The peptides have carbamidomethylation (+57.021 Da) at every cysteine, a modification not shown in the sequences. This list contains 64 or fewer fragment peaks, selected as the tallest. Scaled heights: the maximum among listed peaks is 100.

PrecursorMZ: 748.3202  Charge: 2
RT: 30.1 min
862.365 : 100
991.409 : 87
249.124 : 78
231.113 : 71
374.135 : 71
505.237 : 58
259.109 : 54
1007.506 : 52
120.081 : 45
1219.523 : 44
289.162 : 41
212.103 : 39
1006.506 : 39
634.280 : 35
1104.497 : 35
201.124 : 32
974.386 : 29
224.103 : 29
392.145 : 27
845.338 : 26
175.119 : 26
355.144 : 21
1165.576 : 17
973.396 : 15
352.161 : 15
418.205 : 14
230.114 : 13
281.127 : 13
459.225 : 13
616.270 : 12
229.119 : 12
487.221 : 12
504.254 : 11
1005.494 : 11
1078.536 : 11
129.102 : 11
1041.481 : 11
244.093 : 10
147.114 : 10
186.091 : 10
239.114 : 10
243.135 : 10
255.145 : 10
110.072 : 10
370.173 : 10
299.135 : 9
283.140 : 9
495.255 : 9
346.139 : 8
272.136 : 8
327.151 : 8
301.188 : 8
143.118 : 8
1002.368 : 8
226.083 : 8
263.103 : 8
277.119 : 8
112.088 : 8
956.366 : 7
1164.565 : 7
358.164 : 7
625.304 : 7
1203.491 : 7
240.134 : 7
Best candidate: EFDLENNESENR
Confidence: 99%
Chemical formula: C60H90N18O27
Calculated monoisotopic mass: 1494.6223 Da
Precursor mass error: +2.4 ppm
Bond coverage: 9 of 11
Neutral mass: 1494.626 Da
Assignments:
862.365 : 100 = b7
991.409 : 87 = b8
249.124 : 78 = a2
231.113 : 71 = ?
374.135 : 71 = b3-H2O
505.237 : 58 = b4
259.109 : 54 = b2-H2O
1007.506 : 52 = ?
120.081 : 45 = Imm-F
1219.523 : 44 = y10
289.162 : 41 = y2
212.103 : 39 = ?
1006.506 : 39 = ?
634.280 : 35 = b5
1104.497 : 35 = y9
201.124 : 32 = int. DL-CO
974.386 : 29 = b8-NH3
224.103 : 29 = ?
392.145 : 27 = b3
845.338 : 26 = b7-NH3
175.119 : 26 = y1
355.144 : 21 = ?
1165.576 : 17 = ?
973.396 : 15 = b8-H2O
352.161 : 15 = ?
418.205 : 14 = y3
230.114 : 13 = ?
281.127 : 13 = ?
459.225 : 13 = ?
616.270 : 12 = b5-H2O
229.119 : 12 = int. DL
487.221 : 12 = b4-H2O
504.254 : 11 = ?
1005.494 : 11 = ?
1078.536 : 11 = ?
129.102 : 11 = ?
1041.481 : 11 = ?
244.093 : 10 = int. EN
147.114 : 10 = ?
186.091 : 10 = ?
239.114 : 10 = ?
243.135 : 10 = int. LE
255.145 : 10 = ?
110.072 : 10 = ?
370.173 : 10 = ?
299.135 : 9 = ?
283.140 : 9 = ?
495.255 : 9 = ?
346.139 : 8 = ?
272.136 : 8 = y2-NH3
327.151 : 8 = ?
301.188 : 8 = ?
143.118 : 8 = ?
1002.368 : 8 = ?
226.083 : 8 = int. EN-H2O
263.103 : 8 = int. FD
277.119 : 8 = b2
112.088 : 8 = Imm-R-NH3
956.366 : 7 = ?
1164.565 : 7 = ?
358.164 : 7 = int. DLE
625.304 : 7 = ?
1203.491 : 7 = ?
240.134 : 7 = ?

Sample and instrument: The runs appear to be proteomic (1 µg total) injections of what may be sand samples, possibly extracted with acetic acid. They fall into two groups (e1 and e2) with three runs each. Protein digestion was performed with trypsin. The spectra were recorded with HCD fragmentation.